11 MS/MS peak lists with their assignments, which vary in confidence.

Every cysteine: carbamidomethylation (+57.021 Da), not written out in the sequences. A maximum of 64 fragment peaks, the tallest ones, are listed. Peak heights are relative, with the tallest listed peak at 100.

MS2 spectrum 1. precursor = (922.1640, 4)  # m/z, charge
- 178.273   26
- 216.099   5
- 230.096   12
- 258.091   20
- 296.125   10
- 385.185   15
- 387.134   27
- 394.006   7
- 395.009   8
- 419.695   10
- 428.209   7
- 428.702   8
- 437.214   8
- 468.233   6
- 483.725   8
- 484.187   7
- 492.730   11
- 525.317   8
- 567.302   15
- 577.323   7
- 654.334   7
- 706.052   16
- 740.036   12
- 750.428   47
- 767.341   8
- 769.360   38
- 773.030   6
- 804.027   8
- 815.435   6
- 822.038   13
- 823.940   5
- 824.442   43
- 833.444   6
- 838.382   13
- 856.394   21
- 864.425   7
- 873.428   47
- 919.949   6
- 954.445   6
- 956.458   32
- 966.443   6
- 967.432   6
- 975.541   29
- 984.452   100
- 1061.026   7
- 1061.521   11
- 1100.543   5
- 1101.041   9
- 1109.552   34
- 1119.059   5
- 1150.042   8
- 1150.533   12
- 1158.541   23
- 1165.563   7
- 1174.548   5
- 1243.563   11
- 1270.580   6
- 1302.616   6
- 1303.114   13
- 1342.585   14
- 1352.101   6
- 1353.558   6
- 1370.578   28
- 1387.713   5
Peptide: no peptide assigned

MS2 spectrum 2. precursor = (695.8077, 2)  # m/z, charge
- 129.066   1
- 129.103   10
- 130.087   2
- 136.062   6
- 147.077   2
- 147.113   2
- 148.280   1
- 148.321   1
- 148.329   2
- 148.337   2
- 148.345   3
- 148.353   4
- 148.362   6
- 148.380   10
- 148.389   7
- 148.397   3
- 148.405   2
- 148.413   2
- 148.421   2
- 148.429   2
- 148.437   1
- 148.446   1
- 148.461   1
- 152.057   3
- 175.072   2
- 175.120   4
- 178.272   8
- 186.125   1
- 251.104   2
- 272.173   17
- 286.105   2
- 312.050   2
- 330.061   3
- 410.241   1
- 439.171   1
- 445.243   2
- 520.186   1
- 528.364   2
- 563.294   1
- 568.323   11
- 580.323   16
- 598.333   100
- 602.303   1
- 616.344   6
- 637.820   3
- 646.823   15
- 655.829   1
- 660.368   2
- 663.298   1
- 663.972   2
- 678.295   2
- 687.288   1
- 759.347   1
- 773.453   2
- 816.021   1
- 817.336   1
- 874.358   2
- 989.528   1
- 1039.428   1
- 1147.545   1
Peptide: not identified

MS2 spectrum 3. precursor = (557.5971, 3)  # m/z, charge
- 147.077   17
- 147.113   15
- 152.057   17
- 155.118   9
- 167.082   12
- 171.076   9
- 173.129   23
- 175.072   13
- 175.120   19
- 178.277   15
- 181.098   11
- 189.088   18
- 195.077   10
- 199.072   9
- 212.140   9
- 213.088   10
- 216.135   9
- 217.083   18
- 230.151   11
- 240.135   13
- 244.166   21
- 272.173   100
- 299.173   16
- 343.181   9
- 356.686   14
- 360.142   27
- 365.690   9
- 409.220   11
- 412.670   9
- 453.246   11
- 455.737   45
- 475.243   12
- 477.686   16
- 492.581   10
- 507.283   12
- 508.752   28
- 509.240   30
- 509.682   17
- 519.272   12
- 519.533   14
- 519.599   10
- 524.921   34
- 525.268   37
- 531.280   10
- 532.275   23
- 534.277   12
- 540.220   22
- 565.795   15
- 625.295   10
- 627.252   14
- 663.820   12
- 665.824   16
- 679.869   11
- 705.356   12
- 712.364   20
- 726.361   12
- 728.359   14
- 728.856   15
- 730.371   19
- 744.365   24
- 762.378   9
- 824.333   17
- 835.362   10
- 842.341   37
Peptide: SSTKQPTVGGTSST[+79.9663]PR, probability 65% / SSTKQPTVGGTSS[+79.9663]TPR, probability 20% / SSTKQPTVGGTS[+79.9663]STPR, probability 10%
Too few site-determining ions to place the modification firmly.
Ion assignments (first sequence):
y2 272.173
y8 842.341
y8-H3PO4 744.365
b5 532.275
y4 540.220
b7-H2O 712.364
y1 175.120
b7 730.371
y8-H2O 824.333
a2 147.077
y5 627.252
b7-H2O(2+) 356.686
b2 175.072
b7(2+) 365.690
y8-H2O(2+) 412.670

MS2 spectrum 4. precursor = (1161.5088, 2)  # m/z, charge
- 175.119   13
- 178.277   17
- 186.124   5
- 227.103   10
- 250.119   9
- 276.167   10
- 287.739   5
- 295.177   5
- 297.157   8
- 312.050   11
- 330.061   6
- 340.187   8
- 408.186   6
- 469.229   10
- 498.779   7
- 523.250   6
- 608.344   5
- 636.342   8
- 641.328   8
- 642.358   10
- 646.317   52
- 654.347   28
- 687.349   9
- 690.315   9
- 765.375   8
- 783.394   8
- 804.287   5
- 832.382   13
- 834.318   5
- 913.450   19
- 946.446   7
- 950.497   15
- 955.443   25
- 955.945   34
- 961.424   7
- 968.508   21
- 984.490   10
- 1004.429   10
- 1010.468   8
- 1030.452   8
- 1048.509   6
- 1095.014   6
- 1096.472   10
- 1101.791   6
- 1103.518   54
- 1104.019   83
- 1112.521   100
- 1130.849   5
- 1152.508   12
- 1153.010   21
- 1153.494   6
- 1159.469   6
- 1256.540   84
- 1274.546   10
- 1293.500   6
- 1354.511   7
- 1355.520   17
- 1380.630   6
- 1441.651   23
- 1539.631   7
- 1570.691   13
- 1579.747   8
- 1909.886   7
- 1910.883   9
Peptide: EGKPEIEGKPES[+79.9663]EGEPGSETR, probability 99%
Ion assignments:
prec-H3PO4(2+) 1112.521
y12-H3PO4 1256.540
y6 646.317
y18-H3PO4(2+) M+1 955.945
b6 654.347
y18-H3PO4(2+) 955.443
y14-H3PO4 1441.651
b9 968.508
prec-H2O(2+) M+1 1153.010
b9-H2O 950.497
y15-H3PO4 1570.691
y8 832.382
y1 175.119
prec-H2O(2+) 1152.508
PEIE internal 469.229
y2 276.167
PE internal 227.103
y18(2+) 1004.429
y18-H3PO4 M+1 1910.883
b7-H2O 765.375
b3-H2O 297.157
y10-H3PO4 1030.452
PEI internal 340.187
b7 783.394
b6-H2O 636.342
y12 1354.511
y9 961.424
y18-H3PO4 1909.886
y14 1539.631
prec-H2O(2+) M+2 1153.494
b5-H2O 523.250
GK internal 186.124

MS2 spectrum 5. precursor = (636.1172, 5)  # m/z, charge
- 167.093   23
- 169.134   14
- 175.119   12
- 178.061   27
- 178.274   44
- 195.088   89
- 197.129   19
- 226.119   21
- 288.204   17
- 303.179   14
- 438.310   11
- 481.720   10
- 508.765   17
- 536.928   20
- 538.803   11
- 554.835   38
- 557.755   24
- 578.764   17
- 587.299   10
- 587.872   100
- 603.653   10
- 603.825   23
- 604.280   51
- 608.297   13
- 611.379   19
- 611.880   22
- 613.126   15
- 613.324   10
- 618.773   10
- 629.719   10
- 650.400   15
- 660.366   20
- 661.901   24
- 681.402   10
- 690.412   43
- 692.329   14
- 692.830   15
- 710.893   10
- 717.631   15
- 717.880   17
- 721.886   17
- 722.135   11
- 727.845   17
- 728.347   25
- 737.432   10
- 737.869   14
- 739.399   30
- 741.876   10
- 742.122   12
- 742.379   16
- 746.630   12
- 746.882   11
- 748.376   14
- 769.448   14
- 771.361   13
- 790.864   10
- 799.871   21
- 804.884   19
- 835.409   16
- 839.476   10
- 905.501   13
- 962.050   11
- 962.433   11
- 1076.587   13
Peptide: GHPQADENLGHLGGASGTGTLLRPKS[+79.9663]QELR, probability 99%
Ion assignments:
b2 195.088
y12-H3PO4(2+) 690.412
y9-H3PO4(2+) 554.835
y12(2+) 739.399
b15(2+) M+1 728.347
y11-H3PO4(2+) 661.901
a2 167.093
y9(2+) 603.825
y10-H3PO4(2+) M+1 611.880
PQ internal 226.119
b17(2+) 799.871
y10(2+) 660.366
y10-H3PO4(2+) 611.379
b15(2+) 727.845
y2 288.204
b11(2+) 578.764
b14(2+) M+1 692.830
b14(2+) 692.329
y14-H3PO4(2+) 769.448
y18-H3PO4(2+) 905.501
b16(2+) 771.361
y1 175.119
b9 962.433
y19-H3PO4(2+) 962.050
b9(2+) 481.720
y7-H3PO4 839.476
b17-H2O(2+) 790.864
y11(2+) 710.893

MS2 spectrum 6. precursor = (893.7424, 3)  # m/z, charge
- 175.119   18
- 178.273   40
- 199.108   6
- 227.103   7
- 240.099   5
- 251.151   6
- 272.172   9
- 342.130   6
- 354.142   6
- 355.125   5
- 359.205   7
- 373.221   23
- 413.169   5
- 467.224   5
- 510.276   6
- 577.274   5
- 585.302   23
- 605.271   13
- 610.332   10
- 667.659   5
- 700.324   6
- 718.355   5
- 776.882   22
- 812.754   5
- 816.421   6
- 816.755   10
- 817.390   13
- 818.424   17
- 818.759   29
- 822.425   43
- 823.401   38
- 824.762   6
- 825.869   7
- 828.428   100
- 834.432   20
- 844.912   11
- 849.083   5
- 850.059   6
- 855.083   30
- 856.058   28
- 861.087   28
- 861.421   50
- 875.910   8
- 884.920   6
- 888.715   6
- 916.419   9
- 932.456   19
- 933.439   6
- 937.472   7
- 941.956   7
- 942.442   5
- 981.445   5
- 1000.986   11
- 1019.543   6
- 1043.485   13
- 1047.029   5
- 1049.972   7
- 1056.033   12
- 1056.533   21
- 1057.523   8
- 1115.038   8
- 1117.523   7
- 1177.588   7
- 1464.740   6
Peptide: unassigned

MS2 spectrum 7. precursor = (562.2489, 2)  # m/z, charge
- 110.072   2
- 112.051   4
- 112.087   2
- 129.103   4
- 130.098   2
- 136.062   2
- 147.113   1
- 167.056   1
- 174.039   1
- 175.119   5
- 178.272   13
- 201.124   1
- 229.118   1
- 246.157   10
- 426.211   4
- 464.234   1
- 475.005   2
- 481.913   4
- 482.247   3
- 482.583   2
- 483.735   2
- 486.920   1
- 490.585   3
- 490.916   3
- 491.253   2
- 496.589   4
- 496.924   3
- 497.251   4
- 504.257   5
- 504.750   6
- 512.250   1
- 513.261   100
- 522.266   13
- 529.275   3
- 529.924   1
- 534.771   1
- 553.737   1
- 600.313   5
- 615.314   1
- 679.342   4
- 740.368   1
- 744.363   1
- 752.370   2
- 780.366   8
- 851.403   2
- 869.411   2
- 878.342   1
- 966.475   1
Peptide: unidentified

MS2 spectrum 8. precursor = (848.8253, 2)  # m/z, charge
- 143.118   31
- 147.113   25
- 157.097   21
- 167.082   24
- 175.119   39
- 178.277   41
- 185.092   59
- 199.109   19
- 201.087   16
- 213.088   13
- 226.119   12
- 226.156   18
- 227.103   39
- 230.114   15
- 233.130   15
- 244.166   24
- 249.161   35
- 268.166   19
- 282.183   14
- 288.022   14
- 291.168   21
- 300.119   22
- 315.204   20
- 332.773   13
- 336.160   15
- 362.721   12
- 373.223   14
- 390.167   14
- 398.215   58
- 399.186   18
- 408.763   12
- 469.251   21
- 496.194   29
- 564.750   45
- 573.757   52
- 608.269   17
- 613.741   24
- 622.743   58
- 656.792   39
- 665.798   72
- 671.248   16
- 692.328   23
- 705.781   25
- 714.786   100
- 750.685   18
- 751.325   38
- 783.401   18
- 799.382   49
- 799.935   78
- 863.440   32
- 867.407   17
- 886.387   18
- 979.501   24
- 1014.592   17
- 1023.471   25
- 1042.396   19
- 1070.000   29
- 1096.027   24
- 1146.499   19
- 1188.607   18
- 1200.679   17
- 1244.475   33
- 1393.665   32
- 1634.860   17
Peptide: no confident match

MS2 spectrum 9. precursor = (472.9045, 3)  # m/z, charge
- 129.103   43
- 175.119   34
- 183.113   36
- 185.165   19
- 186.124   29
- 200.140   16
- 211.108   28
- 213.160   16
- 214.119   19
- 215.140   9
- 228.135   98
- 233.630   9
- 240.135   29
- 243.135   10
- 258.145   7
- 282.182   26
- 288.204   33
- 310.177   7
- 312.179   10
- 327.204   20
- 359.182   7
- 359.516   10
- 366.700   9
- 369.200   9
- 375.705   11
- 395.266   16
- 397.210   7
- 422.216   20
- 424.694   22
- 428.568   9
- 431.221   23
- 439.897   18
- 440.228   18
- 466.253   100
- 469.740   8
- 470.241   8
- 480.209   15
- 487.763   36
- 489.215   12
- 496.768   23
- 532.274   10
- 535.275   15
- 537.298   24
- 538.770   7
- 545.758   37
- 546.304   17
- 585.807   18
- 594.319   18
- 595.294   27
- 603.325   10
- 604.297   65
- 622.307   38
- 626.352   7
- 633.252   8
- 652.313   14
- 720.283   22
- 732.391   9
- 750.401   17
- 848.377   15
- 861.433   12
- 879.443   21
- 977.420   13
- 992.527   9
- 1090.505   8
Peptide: LNVLEKSS[+79.9663]PGHR, probability 99%
Ion assignments:
y4 466.253
b2 228.135
y6-H3PO4 622.307
y9(2+) 545.758
y1 175.119
NV-CO internal 186.124
EK-H2O internal 240.135
b2-NH3 211.108
y10(2+) 595.294
y9-H3PO4(2+) 496.768
y6 720.283
y7(2+) 424.694
y8-H3PO4 879.443
b3 327.204
VL-CO internal 185.165
NV internal 214.119
y8-H3PO4(2+) 440.228
y10-H3PO4(2+) 546.304
y7-H3PO4 750.401
a2 200.140
VL internal 213.160
y8-H2O(2+) 480.209
y7 848.377
y5-H3PO4 535.275
y11(2+) 652.313
y8 977.420
y8(2+) 489.215
y7-H3PO4(2+) 375.705
y11-H3PO4(2+) 603.325
LE internal 243.135
y2 312.179
y4(2+) 233.630
LE-CO internal 215.140
y3 369.200
y9-H3PO4 992.527
y5 633.252
y9 1090.505
EK internal 258.145
b3-NH3 310.177

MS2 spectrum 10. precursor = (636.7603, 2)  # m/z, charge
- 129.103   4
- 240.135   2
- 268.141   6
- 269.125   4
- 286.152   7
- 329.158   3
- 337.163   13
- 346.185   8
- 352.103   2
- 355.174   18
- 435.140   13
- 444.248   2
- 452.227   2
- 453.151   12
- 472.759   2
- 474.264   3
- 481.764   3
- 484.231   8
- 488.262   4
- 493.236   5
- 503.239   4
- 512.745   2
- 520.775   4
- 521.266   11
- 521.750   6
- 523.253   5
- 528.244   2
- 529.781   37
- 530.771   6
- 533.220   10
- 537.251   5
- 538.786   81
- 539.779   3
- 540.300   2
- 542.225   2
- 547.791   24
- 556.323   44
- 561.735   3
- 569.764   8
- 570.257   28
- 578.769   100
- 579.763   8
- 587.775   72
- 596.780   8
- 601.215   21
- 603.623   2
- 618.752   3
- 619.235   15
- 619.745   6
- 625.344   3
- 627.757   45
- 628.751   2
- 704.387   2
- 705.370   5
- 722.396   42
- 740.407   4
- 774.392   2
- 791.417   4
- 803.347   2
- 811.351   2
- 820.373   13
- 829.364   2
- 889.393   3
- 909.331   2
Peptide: no peptide assigned

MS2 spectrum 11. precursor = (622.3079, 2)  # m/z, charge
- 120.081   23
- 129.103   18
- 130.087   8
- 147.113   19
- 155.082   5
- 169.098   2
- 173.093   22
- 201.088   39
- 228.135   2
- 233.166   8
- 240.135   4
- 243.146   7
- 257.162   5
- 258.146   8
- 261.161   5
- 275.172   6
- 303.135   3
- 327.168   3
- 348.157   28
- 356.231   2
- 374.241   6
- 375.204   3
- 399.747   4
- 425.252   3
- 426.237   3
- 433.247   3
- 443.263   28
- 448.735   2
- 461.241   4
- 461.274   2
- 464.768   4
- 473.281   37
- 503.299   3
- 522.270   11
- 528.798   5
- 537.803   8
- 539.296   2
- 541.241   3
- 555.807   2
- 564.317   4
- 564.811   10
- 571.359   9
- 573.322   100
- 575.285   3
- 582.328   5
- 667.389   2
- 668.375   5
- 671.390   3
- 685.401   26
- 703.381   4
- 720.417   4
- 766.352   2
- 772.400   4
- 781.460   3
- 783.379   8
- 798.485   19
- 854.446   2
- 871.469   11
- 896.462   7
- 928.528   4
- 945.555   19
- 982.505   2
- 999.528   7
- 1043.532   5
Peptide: AEFLNKS[+79.9663]VQK, probability 99%
Ion assignments:
prec-H3PO4(2+) 573.322
b2 201.088
y8-H3PO4(2+) 473.281
y4-H3PO4 443.263
b3 348.157
y6-H3PO4 685.401
immonium F 120.081
a2 173.093
y8-H3PO4 945.555
y7-H3PO4 798.485
y1 147.113
y1-H2O 129.103
b8-H3PO4 871.469
y8(2+) 522.270
y5-H3PO4 571.359
FL-CO internal 233.166
y6 783.379
y9-H3PO4(2+) 537.803
y1-NH3 130.087
y2-NH3 258.146
b9-H3PO4 999.528
y7 896.462
NK internal 243.146
y2 275.172
y3 374.241
y2-H2O 257.162
FL internal 261.161
y8 1043.532
y7-H3PO4(2+) 399.747
b7-H3PO4 772.400
b6 703.381
b4 461.241
b5 575.285
y4 541.241
FLNK internal 503.299
a4 433.247
FLN internal 375.204
y7(2+) 448.735
y6-NH3 766.352
y3-H2O 356.231
LN internal 228.135

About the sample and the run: The study covers Saccharomyces cerevisiae and Homo sapiens. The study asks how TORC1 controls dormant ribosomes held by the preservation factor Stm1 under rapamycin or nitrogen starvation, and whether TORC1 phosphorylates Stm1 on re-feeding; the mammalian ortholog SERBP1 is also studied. MS instrument: Orbitrap Fusion Lumos.